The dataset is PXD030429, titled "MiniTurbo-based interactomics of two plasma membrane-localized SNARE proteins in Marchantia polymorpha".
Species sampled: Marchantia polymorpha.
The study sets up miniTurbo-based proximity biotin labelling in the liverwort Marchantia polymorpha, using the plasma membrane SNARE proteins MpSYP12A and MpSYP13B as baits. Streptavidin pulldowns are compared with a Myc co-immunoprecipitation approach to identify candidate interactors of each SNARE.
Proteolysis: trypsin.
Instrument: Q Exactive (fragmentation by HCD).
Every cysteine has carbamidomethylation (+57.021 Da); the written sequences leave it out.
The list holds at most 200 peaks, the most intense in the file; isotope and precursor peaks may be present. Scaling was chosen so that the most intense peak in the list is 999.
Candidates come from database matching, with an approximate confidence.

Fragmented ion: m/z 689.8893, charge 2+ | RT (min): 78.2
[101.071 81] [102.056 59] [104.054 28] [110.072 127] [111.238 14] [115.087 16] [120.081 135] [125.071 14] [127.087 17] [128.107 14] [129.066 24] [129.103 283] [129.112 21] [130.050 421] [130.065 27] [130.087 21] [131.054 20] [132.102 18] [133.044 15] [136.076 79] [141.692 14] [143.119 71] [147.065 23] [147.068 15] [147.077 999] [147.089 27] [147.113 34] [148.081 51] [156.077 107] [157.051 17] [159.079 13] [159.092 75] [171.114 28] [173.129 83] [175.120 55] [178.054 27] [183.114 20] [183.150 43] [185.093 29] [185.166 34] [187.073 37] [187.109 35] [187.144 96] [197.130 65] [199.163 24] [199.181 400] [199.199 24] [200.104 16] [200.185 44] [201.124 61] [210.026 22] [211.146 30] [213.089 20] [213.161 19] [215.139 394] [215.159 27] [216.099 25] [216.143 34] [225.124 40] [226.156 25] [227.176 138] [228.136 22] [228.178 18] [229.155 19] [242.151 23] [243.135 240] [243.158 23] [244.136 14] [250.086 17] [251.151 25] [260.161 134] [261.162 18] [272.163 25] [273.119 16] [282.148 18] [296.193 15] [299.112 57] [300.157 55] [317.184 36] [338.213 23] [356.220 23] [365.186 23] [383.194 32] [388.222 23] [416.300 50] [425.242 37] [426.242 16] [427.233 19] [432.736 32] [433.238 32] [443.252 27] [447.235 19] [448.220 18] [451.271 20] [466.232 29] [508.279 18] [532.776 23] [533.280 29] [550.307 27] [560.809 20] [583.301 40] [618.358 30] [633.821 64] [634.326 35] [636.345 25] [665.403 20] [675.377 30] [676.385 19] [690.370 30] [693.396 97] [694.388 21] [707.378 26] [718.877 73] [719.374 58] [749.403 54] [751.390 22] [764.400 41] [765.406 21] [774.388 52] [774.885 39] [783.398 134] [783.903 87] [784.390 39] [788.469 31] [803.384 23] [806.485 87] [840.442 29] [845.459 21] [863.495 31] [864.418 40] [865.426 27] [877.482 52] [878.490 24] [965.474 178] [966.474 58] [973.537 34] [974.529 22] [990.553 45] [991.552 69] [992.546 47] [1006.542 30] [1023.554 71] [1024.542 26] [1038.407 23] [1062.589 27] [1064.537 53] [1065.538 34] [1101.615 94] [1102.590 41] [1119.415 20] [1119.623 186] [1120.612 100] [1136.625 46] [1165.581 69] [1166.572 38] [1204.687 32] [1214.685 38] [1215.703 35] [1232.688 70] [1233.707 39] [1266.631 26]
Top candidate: EIISIHIGQAGIQ - 99%
Modifications: none
Intensity explained: 54%
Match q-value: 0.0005
Observed mass: 1377.764 Da
Peptide ends: one end was not made by the enzyme
Residues whose order the peaks leave open: E1-I2, I5-H6
Peaks accounted for: 147.077 -> y1; 130.050 -> y1-NH3; 199.181 -> internal II-CO; 215.139 -> a2; 243.135 -> b2; 1119.623 -> b11; 227.176 -> internal II; 260.161 -> y2; 110.072 -> imm H; 693.396 -> b6; 1101.615 -> b11-H2O; 806.485 -> b7; 173.129 -> internal IS-CO; 101.071 -> imm Q; 1023.554 -> y10; 143.119 -> internal IG-CO; 1232.688 -> b12; 991.552 -> b9; 201.124 -> internal IS; 102.056 -> a1; 300.157 -> y3-NH3; 148.081 -> y1 isotope; 1136.625 -> y11; 200.185 -> internal II-CO isotope; 1102.590 -> b11-NH3; 225.124 -> b2-H2O; 1214.685 -> b12-H2O; 425.242 -> b4-H2O; 317.184 -> y3; 973.537 -> b9-H2O; 216.143 -> a2 isotope; 863.495 -> b8; 788.469 -> b7-H2O; 1006.542 -> y10-NH3; 675.377 -> b6-H2O; 171.114 -> internal IG; 443.252 -> b4; 1062.589 -> b10; 251.151 -> internal IH; 129.066 -> y1-H2O; 388.222 -> y4; 356.220 -> b3; 338.213 -> b3-H2O; 242.151 -> y2-H2O; 974.529 -> b9-NH3; 665.403 -> a6; 451.271 -> internal ISIH; 131.054 -> y1-NH3 isotope; 183.114 -> internal IS-H2O; 676.385 -> b6-H2O isotope; 228.178 -> internal II isotope; 261.162 -> y2 isotope; 426.242 -> b4-H2O isotope; 200.104 -> internal QA; 244.136 -> b2 isotope